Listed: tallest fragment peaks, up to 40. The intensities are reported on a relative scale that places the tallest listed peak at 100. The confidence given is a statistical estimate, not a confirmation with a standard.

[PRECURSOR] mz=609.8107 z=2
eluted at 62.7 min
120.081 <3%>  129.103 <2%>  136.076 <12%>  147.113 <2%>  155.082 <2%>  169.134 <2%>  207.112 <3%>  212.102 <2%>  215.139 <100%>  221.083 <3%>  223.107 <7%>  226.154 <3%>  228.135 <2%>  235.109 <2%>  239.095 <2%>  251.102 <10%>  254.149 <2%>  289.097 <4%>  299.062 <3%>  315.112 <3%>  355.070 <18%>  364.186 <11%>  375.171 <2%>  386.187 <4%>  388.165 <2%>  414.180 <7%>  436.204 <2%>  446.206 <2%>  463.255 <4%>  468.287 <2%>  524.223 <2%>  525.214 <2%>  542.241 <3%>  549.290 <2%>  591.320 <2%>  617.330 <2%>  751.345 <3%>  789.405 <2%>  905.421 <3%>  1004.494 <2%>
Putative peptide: SYLVQC(cam)PGVPV (confidence 99%)
Mods: carbamidomethylation on C6; Monoisotopic mass: 1217.6114 Da; Precursor error: -3.8 ppm; Share of listed intensity explained: 72%; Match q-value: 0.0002; Protein: DNA, SC011 (AO090011000565, Q2U068)
Fragment annotation:
imm(Y): 136.076
PG internal: 155.082
y2: 215.139
a2: 223.107
VQ internal: 228.135
b2: 251.102
PGV internal: 254.149
QC(cam) internal: 289.097
C(cam)PG internal: 315.112
b3: 364.186
VQC(cam) internal: 388.165
C(cam)PGV internal: 414.180
b4: 463.255
y5: 468.287
b5: 591.320
b6: 751.345
b8: 905.421
b9: 1004.494

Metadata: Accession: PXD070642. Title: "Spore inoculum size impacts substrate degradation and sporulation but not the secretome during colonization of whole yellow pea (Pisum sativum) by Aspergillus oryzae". Species listed for the study: Lathyrus oleraceus and Aspergillus oryzae RIB40. Digestion of the proteins employed trypsin. Analysis was carried out on Orbitrap Exploris 480.